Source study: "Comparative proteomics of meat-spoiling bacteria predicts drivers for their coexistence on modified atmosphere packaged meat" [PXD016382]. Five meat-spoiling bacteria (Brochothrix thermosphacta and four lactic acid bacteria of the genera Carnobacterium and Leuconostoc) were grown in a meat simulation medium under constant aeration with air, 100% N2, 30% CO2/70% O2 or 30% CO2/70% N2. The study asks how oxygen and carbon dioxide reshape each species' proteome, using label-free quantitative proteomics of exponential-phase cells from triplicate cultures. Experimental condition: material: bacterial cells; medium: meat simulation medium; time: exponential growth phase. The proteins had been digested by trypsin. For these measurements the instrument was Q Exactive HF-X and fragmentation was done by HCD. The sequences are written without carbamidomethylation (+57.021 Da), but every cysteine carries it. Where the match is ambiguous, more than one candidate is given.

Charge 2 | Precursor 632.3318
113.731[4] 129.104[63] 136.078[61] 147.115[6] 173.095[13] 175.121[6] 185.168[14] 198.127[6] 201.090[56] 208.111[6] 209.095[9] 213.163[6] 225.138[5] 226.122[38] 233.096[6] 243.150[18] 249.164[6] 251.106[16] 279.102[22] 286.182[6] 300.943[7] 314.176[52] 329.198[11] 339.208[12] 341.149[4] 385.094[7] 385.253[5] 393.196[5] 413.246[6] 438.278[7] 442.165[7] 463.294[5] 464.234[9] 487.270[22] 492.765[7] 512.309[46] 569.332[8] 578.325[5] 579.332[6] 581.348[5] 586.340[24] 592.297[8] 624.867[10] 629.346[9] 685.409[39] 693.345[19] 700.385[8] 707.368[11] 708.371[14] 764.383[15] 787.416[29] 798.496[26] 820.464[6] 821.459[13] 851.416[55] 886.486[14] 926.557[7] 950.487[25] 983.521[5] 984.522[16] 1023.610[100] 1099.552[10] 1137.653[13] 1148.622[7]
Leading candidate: AEIVSATQAAM(+15.99)R - confident
Mods: oxidation on M11
Precursor mass error: +15.9 ppm
Matched intensity: 32%
Backbone bonds with an ion: 9 of 11
Order taken from the database: A1-E2, A10-M11
Assignments:
201.09: b2
851.42: y8
314.18: b3
787.42: y8-64
950.49: y9
693.35: y6
764.38: y7
886.49: y9-64
173.10: a2
329.20: y3-64
464.23: y4
629.35: y6-64
592.30: y5
700.39: y7-64
175.12: y1
286.18: a3
413.25: b4
393.20: y3
385.25: a4
Probable second peptide in the scan: YDYLEDTSKK (2+), giving y1 147.12, b2 279.10, b3 442.17, y4 463.29, y5 578.33, y6 707.37, y8 983.52